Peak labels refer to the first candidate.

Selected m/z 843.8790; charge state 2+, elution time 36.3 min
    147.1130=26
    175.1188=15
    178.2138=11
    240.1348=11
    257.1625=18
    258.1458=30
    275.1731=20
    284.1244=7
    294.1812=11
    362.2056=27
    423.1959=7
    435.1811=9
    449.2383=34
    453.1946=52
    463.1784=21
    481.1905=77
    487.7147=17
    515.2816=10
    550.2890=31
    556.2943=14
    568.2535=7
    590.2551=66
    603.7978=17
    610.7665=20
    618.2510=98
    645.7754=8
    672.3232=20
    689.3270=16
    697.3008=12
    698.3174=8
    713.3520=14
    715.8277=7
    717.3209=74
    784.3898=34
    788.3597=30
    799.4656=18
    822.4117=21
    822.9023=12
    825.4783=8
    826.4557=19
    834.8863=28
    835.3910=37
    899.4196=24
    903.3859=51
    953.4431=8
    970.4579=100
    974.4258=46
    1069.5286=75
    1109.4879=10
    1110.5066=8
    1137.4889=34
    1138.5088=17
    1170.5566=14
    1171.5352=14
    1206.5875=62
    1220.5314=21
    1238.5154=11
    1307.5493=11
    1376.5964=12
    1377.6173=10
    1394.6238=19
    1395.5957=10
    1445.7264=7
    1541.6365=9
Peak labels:
y9	970.4579
b5	618.2510
b4	481.1905
y10	1069.5286
b6	717.3209
a5	590.2551
y11	1206.5875
a4	453.1946
b8	903.3859
b9	974.4258
precursor-H2O²⁺ M+1	835.3910
b10	1137.4889
y7	784.3898
y4	449.2383
y5	550.2890
y2-NH3	258.1458
b7	788.3597
precursor-H2O²⁺	834.8863
y3	362.2056
y1	147.1130
y8	899.4196
b11-H2O	1220.5314
b4-H2O	463.1784
b11-H2O²⁺	610.7665
y12²⁺	672.3232
y2	275.1731
y2-H2O	257.1625
y11²⁺	603.7978
b9²⁺	487.7147
a6	689.3270
y6	713.3520
b12-H2O	1307.5493
a10	1109.4879
Interpretation: C[+39.9949]LSHHVADAYTSSQK
P(correct): 70%
Lower-ranked matches: other [30%]
Measured neutral mass: 1685.743 Da

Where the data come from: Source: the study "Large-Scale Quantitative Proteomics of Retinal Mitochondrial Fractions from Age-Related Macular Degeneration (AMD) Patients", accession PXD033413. Biological source: Homo sapiens. Experimental condition: material: retinal pigment epithelium, organelle-enriched fraction; clinical group: no AMD (Minnesota Grading System stage 1). Proteins were cut into peptides with trypsin. Instrument = Orbitrap Fusion Lumos.